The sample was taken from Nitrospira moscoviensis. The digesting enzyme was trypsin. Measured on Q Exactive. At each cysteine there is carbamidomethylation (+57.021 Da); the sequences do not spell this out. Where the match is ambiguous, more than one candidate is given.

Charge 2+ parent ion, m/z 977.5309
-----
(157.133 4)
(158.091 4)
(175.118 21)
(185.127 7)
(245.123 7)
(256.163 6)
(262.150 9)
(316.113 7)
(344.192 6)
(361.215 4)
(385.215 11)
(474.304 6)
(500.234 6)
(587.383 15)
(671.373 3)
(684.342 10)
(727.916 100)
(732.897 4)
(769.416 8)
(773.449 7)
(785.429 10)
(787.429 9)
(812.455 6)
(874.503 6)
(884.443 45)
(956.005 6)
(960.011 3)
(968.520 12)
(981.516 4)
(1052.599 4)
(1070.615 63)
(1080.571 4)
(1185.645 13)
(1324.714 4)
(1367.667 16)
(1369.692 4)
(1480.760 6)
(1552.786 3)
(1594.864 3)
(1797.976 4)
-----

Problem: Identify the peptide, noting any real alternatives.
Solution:
#1 LAAEDIRDPVTGEIIVSR - confident, 99%

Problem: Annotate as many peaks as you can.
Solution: y1 = 175.118; y2 = 262.150; y3 = 361.215; y4 = 474.304; y5 = 587.383; y7 = 773.449; y8 = 874.503; y10 = 1070.615; y11 = 1185.645; y12^2+ = 671.373; y13^2+ = 727.916; y14^2+ = 785.429; b2 = 185.127; b3 = 256.163; b5 = 500.234; b7 = 769.416; b8 = 884.443; b10 = 1080.571; b13 = 1367.667; b13^2+ = 684.342; b14 = 1480.760; y1-NH3 = 158.091; y2-NH3 = 245.123; y3-NH3 = 344.192; y10-H2O = 1052.599; y12-NH3 = 1324.714; a2 = 157.133; parent-H2O^2+ = 968.520; int. AED = 316.113; int. DIR = 385.215

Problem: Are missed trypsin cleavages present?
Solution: Count: 1. Location: after R7.